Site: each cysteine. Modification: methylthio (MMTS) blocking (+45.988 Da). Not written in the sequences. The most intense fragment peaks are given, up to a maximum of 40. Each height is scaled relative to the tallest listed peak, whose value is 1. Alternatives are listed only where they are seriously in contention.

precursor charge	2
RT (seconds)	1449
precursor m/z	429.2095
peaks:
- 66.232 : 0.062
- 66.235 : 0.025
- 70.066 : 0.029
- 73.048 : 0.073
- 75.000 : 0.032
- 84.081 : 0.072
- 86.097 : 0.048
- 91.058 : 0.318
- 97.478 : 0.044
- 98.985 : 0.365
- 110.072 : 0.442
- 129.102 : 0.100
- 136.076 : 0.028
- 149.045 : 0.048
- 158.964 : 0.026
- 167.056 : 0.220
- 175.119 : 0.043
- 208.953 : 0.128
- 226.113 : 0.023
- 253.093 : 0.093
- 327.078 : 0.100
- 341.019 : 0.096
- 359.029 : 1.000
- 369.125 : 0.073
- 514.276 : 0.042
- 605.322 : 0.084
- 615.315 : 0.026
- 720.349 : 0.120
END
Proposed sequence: HDDLTTR
Certainty: 0.95
Mods: none
Molecular formula: C34H56N12O14
Precursor error: +0.6 ppm
From protein: Vacuolar amino acid transporter 4 (AVT4, P50944)
Neutral mass: 856.404 Da
Interpreted peaks: 86.097 -> immonium L/I; 110.072 -> immonium H; 175.119 -> y1; 253.093 -> b2; 605.322 -> y5; 720.349 -> y6

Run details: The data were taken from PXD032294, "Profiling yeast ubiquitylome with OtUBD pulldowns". organism=Saccharomyces cerevisiae. Sample conditions: material: whole cell lysate, affinity pulldown eluate; medium: YPD; time: mid-exponential phase. Enzyme: trypsin. Instrument for these spectra: Q Exactive.